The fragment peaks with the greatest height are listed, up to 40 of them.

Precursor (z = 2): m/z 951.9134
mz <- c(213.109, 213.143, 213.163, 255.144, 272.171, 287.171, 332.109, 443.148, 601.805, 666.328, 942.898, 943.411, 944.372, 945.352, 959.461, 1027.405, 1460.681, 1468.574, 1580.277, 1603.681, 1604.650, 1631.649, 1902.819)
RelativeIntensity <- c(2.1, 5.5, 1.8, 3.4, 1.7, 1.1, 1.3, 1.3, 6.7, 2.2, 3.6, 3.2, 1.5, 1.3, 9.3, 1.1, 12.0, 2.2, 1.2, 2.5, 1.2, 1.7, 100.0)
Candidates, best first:
1. [Gln->pyro-Glu]-QESDEESRPQNANYPR | fairly confident, 90%
Formula: C77H115N25O32
Backbone bonds with an ion: 6 of 15
From protein: Transcription intermediary factor 1-alpha (TRIM24, O15164)
Protein positions: 742-757
Taxon: Homo sapiens
Order not shown by the fragments: Q1-D4, S7-R8, P9-N13, P15-R16
Peak annotations: 1902.819 -> precursor, 1460.681 -> y12, 959.461 -> y8, 601.805 -> y10(2+), 942.898 -> precursor-H2O(2+), 255.144 -> y2-NH3, 943.411 -> precursor-NH3(2+), 666.328 -> y11(2+), 1468.574 -> b13, 1631.649 -> b14, 272.171 -> y2, 944.372 -> b8, 332.109 -> internal ESD, 443.148 -> b4

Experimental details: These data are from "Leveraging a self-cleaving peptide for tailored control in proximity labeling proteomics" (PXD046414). The biological material was derived from Homo sapiens. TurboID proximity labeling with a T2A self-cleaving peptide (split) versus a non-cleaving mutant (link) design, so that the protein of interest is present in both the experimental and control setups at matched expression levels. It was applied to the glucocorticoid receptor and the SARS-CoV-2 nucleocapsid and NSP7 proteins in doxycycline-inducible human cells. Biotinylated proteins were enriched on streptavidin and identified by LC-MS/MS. Sample details: material: cells; extract: streptavidin pull-down of biotinylated proteins. The proteins were cleaved with trypsin. Instrument of acquisition: Q Exactive HF. Where isotope peaks gave a fragment's charge, it was converted to its singly charged m/z.